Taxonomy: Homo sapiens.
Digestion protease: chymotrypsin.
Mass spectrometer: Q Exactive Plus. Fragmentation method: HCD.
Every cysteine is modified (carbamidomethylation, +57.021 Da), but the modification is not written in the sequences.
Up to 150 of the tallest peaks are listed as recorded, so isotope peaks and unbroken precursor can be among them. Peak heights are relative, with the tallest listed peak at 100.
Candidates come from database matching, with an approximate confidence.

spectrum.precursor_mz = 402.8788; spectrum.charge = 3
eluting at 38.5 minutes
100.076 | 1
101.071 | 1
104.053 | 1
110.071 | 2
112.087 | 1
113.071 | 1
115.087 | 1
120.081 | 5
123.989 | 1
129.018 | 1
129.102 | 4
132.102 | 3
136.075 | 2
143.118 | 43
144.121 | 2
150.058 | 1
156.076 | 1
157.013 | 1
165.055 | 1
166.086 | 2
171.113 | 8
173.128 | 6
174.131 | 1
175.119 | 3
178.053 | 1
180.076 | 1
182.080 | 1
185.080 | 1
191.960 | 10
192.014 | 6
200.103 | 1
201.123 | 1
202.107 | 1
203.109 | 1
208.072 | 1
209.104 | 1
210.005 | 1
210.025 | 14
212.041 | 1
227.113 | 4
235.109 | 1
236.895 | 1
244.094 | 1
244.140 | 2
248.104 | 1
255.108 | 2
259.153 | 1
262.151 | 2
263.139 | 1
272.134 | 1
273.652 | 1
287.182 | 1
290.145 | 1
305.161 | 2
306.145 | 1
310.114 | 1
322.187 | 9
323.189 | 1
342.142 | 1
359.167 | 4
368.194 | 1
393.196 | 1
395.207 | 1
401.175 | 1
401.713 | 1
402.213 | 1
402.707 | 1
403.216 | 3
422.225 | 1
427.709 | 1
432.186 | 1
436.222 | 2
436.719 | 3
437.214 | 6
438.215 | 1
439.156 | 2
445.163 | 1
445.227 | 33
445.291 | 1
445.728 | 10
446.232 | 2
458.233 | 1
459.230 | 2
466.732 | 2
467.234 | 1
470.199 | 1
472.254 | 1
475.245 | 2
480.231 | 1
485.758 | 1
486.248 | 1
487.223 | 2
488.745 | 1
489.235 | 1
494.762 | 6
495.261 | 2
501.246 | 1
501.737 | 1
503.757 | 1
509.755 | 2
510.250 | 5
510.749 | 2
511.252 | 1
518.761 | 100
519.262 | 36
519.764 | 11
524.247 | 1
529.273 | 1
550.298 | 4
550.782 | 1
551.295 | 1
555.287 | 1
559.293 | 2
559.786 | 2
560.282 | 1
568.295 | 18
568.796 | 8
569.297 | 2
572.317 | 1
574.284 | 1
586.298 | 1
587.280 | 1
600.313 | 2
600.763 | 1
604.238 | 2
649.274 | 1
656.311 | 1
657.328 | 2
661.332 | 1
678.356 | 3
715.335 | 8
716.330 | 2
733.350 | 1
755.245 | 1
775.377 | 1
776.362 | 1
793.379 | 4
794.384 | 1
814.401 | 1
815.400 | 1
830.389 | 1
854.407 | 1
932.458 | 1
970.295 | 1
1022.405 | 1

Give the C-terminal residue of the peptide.
That is phenylalanine (F).

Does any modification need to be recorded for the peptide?
No modifications to list.

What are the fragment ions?
166.09,y1 +F
322.19,y2 +R
437.21,y3 +D
550.30,y4 +I
678.36,y5 +Q
793.38,y6 +D
475.25,y7++ +R
518.76,y8++ +S
568.30,y9++ +V
171.11,b2 +AV
529.27,b5 +SRD
657.33,b6 +Q
305.16,y2-NH3
661.33,y5-NH3
775.38,y6-H2O
776.36,y6-NH3
932.46,y7-NH3
466.73,y7-NH3++
509.76,y8-H2O++
510.25,y8-NH3++
559.29,y9-H2O++
559.79,y9-NH3++
143.12,a2
244.09,internal DQ
244.14,internal SR
272.13,internal RD
359.17,internal SRD
458.23,internal VSRD
487.22,internal SRDQ
101.07,Q immonium
112.09,R-NH3 immonium
120.08,F immonium
144.12,a2 13C
323.19,y2 13C
438.22,y3 13C
467.23,y7-NH3++ 13C
510.75,y8-NH3++ 13C
511.25,y8-NH3++ 13C2
519.26,y8++ 13C
519.76,y8++ 13C2
568.80,y9++ 13C
569.30,y9++ 13C2
794.38,y6 13C

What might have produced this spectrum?
AVSRDQIDRF
ID confidence: 0.99
Alternative assignments: none found

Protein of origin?
Ras-related protein Rab-7L1 (RAB29, O14966), residues 133 to 142.

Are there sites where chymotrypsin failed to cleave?
No missed sites.